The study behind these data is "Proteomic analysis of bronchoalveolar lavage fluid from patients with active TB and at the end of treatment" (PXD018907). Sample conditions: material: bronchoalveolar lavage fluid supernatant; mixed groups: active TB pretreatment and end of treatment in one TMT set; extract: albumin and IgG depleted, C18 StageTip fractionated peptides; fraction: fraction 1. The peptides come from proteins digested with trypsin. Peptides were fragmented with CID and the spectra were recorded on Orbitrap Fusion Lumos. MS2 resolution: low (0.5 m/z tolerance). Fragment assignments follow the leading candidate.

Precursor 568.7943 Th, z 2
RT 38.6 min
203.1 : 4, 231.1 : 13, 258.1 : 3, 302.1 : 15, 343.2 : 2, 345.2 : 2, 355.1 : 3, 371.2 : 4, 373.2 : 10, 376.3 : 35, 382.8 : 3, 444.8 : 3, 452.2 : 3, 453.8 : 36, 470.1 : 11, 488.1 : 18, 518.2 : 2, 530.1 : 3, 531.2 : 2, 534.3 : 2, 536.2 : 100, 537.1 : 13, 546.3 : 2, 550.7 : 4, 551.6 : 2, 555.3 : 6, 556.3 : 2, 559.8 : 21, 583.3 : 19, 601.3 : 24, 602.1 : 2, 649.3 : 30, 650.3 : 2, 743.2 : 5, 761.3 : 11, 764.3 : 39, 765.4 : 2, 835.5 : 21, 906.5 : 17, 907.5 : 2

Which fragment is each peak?
203.1 [a2], 231.1 [b2], 302.1 [b3], 345.2 [a4], 355.1 [b4-H2O], 373.2 [b4], 376.3 [y1], 382.8 [y4++], 444.8 [y6-H2O++], 453.8 [y6++], 470.1 [b5-H2O], 488.1 [b5], 536.2 [y2], 537.1 [y2 isotope], 559.8 [p-H2O++], 583.3 [b6-H2O], 601.3 [b6], 602.1 [b6 isotope], 649.3 [y3], 650.3 [y3 isotope], 743.2 [b7-H2O], 761.3 [b7], 764.3 [y4], 765.4 [y4 isotope], 835.5 [y5], 906.5 [y6], 907.5 [y6 isotope]

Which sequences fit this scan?
TEAADLC[+57.0215]K[+229.1629], almost certain, 99%

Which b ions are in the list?
b2, b3, b4, b5, b6 and b7.